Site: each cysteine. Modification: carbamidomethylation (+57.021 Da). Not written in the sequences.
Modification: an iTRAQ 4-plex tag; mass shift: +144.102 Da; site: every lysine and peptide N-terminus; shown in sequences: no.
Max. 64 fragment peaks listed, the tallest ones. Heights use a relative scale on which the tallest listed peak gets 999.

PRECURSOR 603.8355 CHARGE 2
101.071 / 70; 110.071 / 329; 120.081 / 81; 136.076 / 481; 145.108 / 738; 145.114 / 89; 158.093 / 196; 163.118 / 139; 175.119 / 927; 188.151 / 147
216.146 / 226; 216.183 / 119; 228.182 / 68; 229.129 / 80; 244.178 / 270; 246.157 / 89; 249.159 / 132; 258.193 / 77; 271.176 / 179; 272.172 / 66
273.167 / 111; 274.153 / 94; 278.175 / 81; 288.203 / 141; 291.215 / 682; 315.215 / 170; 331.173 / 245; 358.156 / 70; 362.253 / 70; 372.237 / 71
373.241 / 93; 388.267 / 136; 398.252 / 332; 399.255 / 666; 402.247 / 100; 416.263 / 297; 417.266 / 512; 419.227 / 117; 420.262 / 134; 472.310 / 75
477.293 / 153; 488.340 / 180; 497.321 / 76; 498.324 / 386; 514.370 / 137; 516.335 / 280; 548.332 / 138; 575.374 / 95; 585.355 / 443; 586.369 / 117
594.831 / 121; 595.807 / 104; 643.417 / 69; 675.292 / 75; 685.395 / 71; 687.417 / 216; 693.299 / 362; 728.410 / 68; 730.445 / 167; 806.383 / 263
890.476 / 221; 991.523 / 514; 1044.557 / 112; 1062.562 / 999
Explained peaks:
175.119,y1
288.203,y2
514.370,y4
643.417,y5
730.445,y6
890.476,y7
991.523,y8
216.146,b1
693.299,b5
806.383,b6
158.093,y1-NH3
271.176,y2-NH3
675.292,b5-H2O
188.151,a1
594.831,p-H2O²⁺
145.108,tag ion
First choice: ATCSEIILR
Confidence in the match: 0.99
Other candidates: nothing close
Molecular formula: C48[13C]3H91N14[15N]O16S
Calculated mass: 1205.6560 Da
Error: +0.4 ppm
Share of listed intensity explained: 32%
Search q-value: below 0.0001
Source protein: GPI alpha-1,4-mannosyltransferase I, stabilizing subunit (Pigx, Q99LV7)
Position in protein: 37-45
Taxon: Mus musculus
Observed mass: 1205.656 Da
Stretches of unproven order: none

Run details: Species: Mus musculus. Conditions of this sample: material: sperm; itraq mix: Cmtm4 knockout and wild type. Digestion enzyme: trypsin. Instrument of acquisition: Q Exactive.